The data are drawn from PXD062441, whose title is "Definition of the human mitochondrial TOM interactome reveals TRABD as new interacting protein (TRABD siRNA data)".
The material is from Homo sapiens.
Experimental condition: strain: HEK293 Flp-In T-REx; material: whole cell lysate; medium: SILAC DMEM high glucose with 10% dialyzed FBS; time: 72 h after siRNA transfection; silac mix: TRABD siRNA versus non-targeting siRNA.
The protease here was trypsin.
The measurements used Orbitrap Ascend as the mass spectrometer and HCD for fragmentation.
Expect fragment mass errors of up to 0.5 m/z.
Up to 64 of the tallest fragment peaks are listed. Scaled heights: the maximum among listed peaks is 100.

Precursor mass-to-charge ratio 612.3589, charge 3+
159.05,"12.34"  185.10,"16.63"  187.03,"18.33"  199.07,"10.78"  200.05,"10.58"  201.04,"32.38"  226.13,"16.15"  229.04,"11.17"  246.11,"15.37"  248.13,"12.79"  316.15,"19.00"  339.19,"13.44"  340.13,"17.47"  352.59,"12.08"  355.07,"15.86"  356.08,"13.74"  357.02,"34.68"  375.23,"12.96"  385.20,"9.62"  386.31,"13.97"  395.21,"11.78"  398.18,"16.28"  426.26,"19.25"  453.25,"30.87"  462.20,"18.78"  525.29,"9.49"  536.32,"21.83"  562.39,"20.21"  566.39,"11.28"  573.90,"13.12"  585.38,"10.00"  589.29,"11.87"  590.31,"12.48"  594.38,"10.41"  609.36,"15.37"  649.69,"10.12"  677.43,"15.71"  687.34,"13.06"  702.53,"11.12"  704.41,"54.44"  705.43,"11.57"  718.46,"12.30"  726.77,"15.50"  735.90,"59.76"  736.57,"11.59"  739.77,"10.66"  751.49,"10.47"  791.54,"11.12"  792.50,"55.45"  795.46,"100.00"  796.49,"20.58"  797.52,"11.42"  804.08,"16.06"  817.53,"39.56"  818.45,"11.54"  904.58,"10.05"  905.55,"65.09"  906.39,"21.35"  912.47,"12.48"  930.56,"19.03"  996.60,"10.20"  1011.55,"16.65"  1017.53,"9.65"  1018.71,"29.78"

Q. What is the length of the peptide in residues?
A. Residue count: 16.

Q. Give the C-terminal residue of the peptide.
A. Residue: lysine (K).

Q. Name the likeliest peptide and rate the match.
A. DLK[Label:13C(6)15N(2)]PQNLLIDDK[Label:13C(6)15N(2)]GTIK[Label:13C(6)15N(2)]
Confidence: 99%

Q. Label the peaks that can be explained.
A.
426.26,y4
562.39,y5
677.43,y6
339.19,y6++
792.50,y7
905.55,y8
453.25,y8++
1018.71,y9
566.39,y10++
735.90,y13++
804.08,y14++
229.04,b2
462.20,b4
590.31,b5
704.41,b6
817.53,b7
930.56,b8
201.04,a2
687.34,b6-NH3 or y12++
818.45,b7 isotope
906.39,y8 isotope